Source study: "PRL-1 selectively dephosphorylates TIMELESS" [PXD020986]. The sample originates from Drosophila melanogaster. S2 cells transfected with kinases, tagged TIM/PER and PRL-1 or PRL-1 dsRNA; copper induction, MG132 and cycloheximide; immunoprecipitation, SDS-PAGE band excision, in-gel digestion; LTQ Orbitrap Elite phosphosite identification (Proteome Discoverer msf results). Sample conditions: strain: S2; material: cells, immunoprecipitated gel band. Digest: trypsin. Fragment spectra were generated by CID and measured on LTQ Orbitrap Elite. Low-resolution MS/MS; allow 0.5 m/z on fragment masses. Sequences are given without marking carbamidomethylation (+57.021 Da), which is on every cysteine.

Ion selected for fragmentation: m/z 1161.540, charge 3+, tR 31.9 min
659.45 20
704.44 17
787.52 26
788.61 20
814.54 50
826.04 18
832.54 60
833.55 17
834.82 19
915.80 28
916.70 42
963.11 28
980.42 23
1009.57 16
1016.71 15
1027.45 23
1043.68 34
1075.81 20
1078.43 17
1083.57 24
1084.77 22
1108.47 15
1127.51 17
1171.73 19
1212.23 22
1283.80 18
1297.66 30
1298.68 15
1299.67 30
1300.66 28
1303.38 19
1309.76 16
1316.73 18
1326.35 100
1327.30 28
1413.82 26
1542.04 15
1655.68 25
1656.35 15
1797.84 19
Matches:
1. ESTDRDQPSEGIQDQQQQLQQQQQQQEVR [high]
Modified residues: none
Elemental formula: C138H224N48O58
Monoisotopic mass: 3481.6054 Da
Matched intensity: 51%
Bonds covered: 7 of 28
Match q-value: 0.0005
From protein: LP18708p (nocte, Q9W2U7)
Location: 629-657
Protein's organism: Drosophila melanogaster
Residues the ladder does not order: E1-D6, P8-L19, Q25-R29
Marked peaks: 659.45 -> y5; 704.44 -> b6; 787.52 -> y6; 814.54 -> b7-H2O; 832.54 -> b7; 833.55 -> b7 isotope; 963.11 -> y15++ or b17-H2O++; 1043.68 -> y8; 1075.81 -> y17-H2O++; 1127.51 -> b10-H2O; 1171.73 -> y9; 1297.66 -> b12-H2O; 1299.67 -> y10; 1300.66 -> y10 isotope; 1326.35 -> y22++; 1797.84 -> b16-NH3